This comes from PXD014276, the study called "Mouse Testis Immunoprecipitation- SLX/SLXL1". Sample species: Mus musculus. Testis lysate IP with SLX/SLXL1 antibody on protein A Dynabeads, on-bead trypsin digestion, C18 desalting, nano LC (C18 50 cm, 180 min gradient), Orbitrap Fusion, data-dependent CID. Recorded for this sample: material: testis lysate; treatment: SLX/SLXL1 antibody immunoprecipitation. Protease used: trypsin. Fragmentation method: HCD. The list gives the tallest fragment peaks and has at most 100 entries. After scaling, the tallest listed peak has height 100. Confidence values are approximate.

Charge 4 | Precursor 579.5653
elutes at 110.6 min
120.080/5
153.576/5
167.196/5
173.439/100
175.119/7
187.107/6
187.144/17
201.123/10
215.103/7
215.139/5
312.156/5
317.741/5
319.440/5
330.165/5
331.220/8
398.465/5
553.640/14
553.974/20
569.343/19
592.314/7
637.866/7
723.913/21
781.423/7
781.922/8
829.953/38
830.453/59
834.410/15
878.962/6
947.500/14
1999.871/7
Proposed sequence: VDLTLDPDTAHPALLLSPDRR
Certainty: strong
Also possible: none found
PTMs: none
Calculated mass: 2314.2281 Da
Mass error: +1.7 ppm
Intensity explained: 53%
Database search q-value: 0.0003
Protein match: E3 ubiquitin-protein ligase TRIM41 (Trim41, Q5NCC3)
Neutral mass: 2314.232 Da
Order not fixed by the main ion series: V1-D2, L3-D6, T9-A10, P12-D19
Annotated peaks:
mz,ion
175.119,y1 +R
331.220,y2 +R
569.343,y10++
637.866,y11++ +H
723.913,y13++ +TA
781.423,y14++ +D
829.953,y15++ +P
553.640,y15+++
215.103,b2 +VD
187.107,a2
312.156,internal DLT-H2O
330.165,internal DLT
553.974,y15+++ isotope
781.922,y14++ isotope
830.453,y15++ isotope